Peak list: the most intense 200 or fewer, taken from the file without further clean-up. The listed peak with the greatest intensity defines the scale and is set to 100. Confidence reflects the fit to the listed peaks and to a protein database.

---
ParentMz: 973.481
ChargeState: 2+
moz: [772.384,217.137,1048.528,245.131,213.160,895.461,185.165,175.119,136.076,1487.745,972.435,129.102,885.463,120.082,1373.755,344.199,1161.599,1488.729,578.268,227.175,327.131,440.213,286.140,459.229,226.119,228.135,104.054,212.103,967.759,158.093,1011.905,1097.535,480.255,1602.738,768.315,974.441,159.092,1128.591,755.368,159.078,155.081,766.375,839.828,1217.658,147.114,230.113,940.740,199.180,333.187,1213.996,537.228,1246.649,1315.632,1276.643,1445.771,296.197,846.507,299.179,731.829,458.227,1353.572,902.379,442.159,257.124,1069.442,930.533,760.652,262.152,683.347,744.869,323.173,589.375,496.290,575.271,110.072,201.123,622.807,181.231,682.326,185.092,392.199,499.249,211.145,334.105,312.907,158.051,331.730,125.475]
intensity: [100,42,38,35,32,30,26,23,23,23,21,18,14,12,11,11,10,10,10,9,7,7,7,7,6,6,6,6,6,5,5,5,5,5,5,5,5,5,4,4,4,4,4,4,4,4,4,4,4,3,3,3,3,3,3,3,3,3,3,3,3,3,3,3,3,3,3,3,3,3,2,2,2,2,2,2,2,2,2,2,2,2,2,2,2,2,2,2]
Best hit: MLVDPNDLYIPEELER - 99%
Molecular formula: C86H136N20O29S
Calculated mass: 1944.9503 Da
Protein match: Cilia- and flagella-associated protein 206 (Tb10.6k15.1760, Q38A96)
Location: 345-360
Organism: Trypanosoma brucei
Order taken from the database: M1-L2, P5-N6, P11-E15
Matched peaks:
* 104.054 = imm(M)
* 136.076 = imm(Y)
* 158.093 = y1-17
* 175.119 = y1
* 185.165 = int(LV-28)
* 211.145 = int(IP)
* 212.103 = int(PN)
* 213.160 = int(LV)
* 217.137 = a2
* 245.131 = b2
* 327.131 = int(DPN)
* 344.199 = b3
* 440.213 = int(PNDL)
* 442.159 = int(DPND)
* 459.229 = b4
* 755.368 = y6-17
* 768.315 = b7-17
* 772.384 = y6
* 885.463 = y7
* 1048.528 = y8
* 1161.599 = y9
* 1276.643 = y10
* 1487.745 = y12
* 1602.738 = y13

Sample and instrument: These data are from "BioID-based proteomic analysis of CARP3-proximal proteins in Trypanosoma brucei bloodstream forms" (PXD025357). Material from Trypanosoma brucei was analysed. Experimental condition: material: cells; time: bloodstream form. Enzyme used for proteolysis: trypsin. The measurements were made on Q Exactive. The software merged each recognised isotope cluster into one peak at charge 1.